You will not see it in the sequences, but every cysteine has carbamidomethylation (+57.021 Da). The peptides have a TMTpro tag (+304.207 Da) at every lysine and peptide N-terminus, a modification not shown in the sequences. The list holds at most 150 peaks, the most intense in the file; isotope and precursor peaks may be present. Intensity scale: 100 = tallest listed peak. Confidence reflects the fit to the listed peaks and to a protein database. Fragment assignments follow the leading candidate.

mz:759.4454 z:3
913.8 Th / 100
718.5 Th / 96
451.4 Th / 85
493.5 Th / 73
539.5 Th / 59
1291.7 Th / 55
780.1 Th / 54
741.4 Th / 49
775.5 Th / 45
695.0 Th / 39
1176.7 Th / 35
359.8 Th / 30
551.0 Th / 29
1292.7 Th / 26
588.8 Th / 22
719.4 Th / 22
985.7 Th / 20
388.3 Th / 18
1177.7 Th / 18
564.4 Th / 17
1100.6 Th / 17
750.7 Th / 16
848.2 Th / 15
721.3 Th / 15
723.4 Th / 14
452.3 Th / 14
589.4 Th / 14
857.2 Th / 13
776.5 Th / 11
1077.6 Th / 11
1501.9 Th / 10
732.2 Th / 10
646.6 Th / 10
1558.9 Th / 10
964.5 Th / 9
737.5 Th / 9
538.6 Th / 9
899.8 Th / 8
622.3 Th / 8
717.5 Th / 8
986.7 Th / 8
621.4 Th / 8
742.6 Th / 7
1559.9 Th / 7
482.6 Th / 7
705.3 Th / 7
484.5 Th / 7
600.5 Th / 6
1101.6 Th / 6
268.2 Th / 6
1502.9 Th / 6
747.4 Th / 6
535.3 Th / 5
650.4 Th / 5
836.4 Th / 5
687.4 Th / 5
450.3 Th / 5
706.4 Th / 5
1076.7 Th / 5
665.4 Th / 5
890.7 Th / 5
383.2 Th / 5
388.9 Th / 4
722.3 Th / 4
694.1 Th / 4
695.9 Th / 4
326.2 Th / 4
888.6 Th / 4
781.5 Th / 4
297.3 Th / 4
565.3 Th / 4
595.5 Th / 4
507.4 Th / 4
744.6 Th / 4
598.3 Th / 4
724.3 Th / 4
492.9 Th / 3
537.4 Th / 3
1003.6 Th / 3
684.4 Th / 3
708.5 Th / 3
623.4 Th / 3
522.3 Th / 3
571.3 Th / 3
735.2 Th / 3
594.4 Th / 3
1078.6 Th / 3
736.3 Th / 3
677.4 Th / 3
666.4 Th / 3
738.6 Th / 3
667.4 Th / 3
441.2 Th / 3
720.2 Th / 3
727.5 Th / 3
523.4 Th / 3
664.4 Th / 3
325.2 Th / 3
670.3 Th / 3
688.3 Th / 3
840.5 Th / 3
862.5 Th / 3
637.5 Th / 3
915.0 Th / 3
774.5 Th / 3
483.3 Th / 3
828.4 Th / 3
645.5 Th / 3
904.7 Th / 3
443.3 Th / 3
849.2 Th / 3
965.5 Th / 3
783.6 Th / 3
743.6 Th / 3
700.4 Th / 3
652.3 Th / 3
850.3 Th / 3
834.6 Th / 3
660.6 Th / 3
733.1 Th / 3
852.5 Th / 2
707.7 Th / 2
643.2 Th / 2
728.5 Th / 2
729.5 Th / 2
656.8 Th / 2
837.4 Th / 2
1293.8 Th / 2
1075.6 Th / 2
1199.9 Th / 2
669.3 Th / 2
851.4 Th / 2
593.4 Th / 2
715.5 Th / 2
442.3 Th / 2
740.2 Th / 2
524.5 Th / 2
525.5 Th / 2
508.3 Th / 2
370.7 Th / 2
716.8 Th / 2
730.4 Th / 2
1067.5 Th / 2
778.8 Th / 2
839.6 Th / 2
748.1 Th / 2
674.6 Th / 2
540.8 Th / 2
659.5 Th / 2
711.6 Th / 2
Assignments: 451.4 -> y1 | 564.4 -> y2 | 621.4 -> y3 | 718.5 -> y4 | 359.8 -> y4(2+) | 775.5 -> y5 | 388.3 -> y5(2+) | 888.6 -> y6 | 985.7 -> y7 | 493.5 -> y7(2+) | 1100.6 -> y8 | 551.0 -> y8(2+) | 622.3 -> b3 | 721.3 -> b4 | 836.4 -> b5 | 964.5 -> b6 | 1077.6 -> b7 | 539.5 -> b7(2+) | 1176.7 -> b8 | 588.8 -> b8(2+) | 1291.7 -> b9 | 646.6 -> b9(2+) | 695.0 -> b10(2+) | 1501.9 -> b11 | 1558.9 -> b12 | 780.1 -> b12(2+) | 857.2 -> b14(2+) | 913.8 -> b15(2+) | 848.2 -> b14-H2O(2+) | 565.3 -> y2 13C | 623.4 -> b3 13C | 719.4 -> y4 13C | 722.3 -> b4 13C | 776.5 -> y5 13C | 837.4 -> b5 13C | 965.5 -> b6 13C | 986.7 -> y7 13C | 1078.6 -> b7 13C | 1101.6 -> y8 13C | 1177.7 -> b8 13C | 1292.7 -> b9 13C | 1502.9 -> b11 13C | 1559.9 -> b12 13C
Candidate: M[Oxidation]GLVDQLVDPLGPGIK (confidence 0.99)
Formula: C90[13C]14H176N20[15N]4O29S; Calculated mass: 2275.3107 Da; Precursor mass error: +1.6 ppm; Intensity explained: 69%; Backbone bonds with an ion: 13 of 15; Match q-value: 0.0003; Neutral mass: 2275.314 Da; Residues the ladder does not order: M1-L3

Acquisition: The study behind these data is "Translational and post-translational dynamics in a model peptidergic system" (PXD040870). Sampled organism(s): Rattus norvegicus. Conditions of this sample: strain: Sprague Dawley; material: supraoptic nucleus (neuronal cell bodies); group: treatments mixed within TMT plex: control and 48 h water deprivation; fraction: 13. Protein cleavage by trypsin. Fragment spectra were generated by CID and measured on Orbitrap Fusion Lumos. Fragment masses are of low resolution, good to about 0.5 m/z.